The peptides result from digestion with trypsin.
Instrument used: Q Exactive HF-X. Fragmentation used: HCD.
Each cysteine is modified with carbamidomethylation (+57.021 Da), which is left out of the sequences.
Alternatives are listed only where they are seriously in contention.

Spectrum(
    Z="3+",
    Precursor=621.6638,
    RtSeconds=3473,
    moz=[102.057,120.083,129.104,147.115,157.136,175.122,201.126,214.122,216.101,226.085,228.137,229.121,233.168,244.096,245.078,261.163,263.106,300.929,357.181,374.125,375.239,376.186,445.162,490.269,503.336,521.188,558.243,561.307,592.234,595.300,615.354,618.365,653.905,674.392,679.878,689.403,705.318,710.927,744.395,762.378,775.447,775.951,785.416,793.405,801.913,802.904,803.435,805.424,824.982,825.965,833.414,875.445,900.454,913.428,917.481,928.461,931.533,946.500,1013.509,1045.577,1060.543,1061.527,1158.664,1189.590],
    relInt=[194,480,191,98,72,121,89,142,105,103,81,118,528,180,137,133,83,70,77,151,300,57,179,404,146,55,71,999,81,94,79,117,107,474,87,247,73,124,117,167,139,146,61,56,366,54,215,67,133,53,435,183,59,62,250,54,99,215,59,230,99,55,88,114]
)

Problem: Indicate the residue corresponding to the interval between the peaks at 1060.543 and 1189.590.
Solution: The residue matching the gap of 129.047 is glutamate (E), residue mass 129.043.

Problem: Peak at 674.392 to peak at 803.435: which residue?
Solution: The observed gap, 129.043, agrees with the residue mass of glutamate (E), 129.043.

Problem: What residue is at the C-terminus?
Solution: R (arginine).

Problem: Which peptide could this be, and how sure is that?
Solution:
#1 KIFDEEALNELADSIR - 99%

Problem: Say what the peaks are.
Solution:
102.057,imm E
120.083,imm F
175.122,y1
201.126,internal-SI
216.101,internal-NE-CO
226.085,internal-NE-H2O
228.137,internal-LN
233.168,internal-IF-CO
244.096,internal-NE
245.078,internal-DE
261.163,internal-IF
263.106,internal-FD
357.181,internal-LNE
374.125,internal-DEE
375.239,y3
445.162,internal-DEEA
490.269,y4
561.307,y5
595.300,b10++
674.392,y6
762.378,b6
803.435,y7
805.424,a7
833.414,b7
900.454,y8-NH3
917.481,y8
946.500,b8
1060.543,b9
1189.590,b10